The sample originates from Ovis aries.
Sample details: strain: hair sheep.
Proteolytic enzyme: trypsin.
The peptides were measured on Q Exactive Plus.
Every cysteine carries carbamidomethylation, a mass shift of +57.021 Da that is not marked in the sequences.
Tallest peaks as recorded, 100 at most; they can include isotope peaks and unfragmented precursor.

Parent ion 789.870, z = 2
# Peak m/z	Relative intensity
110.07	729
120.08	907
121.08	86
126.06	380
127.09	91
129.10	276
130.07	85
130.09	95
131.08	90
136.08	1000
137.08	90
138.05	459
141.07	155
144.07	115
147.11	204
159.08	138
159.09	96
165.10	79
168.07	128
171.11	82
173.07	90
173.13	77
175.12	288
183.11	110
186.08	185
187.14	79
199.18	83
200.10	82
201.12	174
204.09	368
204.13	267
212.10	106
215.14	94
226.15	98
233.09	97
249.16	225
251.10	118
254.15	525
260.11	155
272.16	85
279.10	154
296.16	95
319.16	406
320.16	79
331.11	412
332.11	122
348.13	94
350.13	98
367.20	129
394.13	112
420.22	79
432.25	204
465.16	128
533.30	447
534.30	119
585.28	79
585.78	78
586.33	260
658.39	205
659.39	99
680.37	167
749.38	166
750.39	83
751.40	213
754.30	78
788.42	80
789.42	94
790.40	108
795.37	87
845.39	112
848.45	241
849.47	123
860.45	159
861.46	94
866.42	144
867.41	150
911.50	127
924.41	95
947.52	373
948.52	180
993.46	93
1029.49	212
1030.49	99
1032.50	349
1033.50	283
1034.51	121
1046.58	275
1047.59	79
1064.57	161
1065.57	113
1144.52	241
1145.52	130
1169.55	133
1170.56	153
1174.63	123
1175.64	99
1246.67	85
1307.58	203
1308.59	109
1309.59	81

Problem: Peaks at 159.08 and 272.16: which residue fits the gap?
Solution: Measured gap 113.08 versus residue mass 113.08: a match to leucine or isoleucine (L/I).

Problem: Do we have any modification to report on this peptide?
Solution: Yes; deamidation on N12.

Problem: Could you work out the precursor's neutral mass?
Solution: Computed: 1577.725 Da. Method: (m/z − 1.00728) × 2.

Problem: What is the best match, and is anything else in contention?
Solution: GTIYDYDAFTLN(+0.98)GK [99%]

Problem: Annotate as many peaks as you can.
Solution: 147.11 [y1], 204.13 [y2], 319.16 [y3], 432.25 [y4], 533.30 [y5], 680.37 [y6], 751.40 [y7], 866.42 [y8], 1029.49 [y9], 1144.52 [y10], 1307.58 [y11], 159.08 [b2], 272.16 [b3], 129.10 [y1-H2O], 130.09 [y1-NH3], 367.20 [y7-H2O 2+], 141.07 [b2-H2O], 254.15 [b3-H2O], 131.08 [a2], 320.16 [int(AFT)], 350.13 [int(YDA)], 394.13 [int(DYD)], 465.16 [int(DYDA)], 120.08 [imm(F)], 136.08 [imm(Y)], 121.08 [imm(F) isotope], 137.08 [imm(Y) isotope], 534.30 [y5 isotope], 1030.49 [y9 isotope], 1145.52 [y10 isotope], 1308.59 [y11 isotope], 1309.59 [y11 2nd isotope]

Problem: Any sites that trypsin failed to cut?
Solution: None.

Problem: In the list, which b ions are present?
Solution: b2 and b3.

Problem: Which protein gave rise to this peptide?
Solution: Glutathione peroxidase (JEQ12_010623, A0A836CTM8), residues 42 to 55 (not unique: other genes encoding it, 1).